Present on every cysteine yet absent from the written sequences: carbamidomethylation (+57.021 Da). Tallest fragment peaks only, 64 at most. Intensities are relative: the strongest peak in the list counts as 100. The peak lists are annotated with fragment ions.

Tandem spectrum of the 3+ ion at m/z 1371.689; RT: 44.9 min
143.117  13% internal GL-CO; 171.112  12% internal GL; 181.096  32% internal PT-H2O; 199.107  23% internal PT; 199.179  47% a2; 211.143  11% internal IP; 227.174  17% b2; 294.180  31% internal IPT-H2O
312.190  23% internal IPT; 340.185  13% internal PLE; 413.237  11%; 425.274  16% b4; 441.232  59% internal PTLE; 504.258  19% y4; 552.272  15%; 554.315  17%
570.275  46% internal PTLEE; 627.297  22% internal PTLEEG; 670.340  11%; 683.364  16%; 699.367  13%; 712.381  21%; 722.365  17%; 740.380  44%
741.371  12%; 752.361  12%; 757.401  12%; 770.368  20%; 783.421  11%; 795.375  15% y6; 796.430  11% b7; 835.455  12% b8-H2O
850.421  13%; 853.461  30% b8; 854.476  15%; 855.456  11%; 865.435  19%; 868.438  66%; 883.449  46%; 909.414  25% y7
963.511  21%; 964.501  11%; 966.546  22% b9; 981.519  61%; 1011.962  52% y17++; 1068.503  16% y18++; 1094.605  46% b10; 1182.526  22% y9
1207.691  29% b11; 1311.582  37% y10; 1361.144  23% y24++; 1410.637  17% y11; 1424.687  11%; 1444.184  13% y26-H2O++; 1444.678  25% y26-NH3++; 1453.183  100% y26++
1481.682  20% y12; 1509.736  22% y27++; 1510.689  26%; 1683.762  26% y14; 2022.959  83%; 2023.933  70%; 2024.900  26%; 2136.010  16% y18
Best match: IIPTLEEGLQLPSPTATSQLPLESDAVECLNYQHYKG picked at isotope +1 - probable
Modifications: only the fixed ones
Explained intensity: 57%
Bonds covered: 18 of 36
Source protein: Heterogeneous nuclear ribonucleoprotein K (HNRNPK, P61978)
Residues: 104-140
Neutral mass: 4112.045 Da (M+1 peak)
Order not shown by the fragments: P3-T4, L5-E7, P12-S13, P14-Q19, P21-E23, S24-D25, C29-L30, Y32-Q33, H34-G37

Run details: Species: Homo sapiens. Sample details: material: primary proximal tubular epithelial cells; method: SILAC spike-in (heavy reference), Q Exactive. MS/MS fragmentation: HCD.